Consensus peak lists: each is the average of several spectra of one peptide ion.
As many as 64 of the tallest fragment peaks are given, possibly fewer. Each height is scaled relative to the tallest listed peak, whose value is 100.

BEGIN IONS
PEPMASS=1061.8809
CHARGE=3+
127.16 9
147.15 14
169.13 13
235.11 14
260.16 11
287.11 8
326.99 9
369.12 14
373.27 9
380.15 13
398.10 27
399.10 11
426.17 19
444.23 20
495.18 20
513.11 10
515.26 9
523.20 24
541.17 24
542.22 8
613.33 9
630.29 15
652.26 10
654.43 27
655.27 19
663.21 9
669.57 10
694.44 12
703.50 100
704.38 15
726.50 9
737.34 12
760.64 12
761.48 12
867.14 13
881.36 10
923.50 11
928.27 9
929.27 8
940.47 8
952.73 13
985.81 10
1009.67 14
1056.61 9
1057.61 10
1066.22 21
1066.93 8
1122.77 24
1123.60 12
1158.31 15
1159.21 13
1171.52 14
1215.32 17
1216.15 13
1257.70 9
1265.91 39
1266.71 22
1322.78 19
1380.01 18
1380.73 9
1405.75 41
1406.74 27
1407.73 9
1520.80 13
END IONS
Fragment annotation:
y1 147.15
y2 260.16
b4 326.99
y3 373.27
b5 426.17
y4 444.23
b6-H2O 523.20
b6 541.17
b6 isotope 542.22
y6-NH3 613.33
y6 630.29
b7 654.43
y13 2+ 703.50
b15 2+ or y7-NH3 726.50
b8-H2O 737.34
y16 2+ 867.14
y17 2+ or b10-NH3 923.50
y9 928.27
b10 940.47
y28 3+ 985.81
y10 1056.61
y20 2+ 1066.22
y21 2+ 1122.77
y22 2+ 1158.31
y11 1171.52
y23 2+ 1215.32
y24 2+ 1265.91
y26 2+ 1380.01
y13 1405.75
y13 isotope 1406.74
y14 1520.80
Assignment: N(deam)GGPVDITNALNNGLLVDPHDQNAIADALLK, 0.99
Formula: C137H223N39O48
Bonds covered: 20 of 30

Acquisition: The origin of the sample is Zea mays. For these spectra the fragmentation method was HCD. Low-resolution MS/MS; allow 0.5 m/z on fragment masses.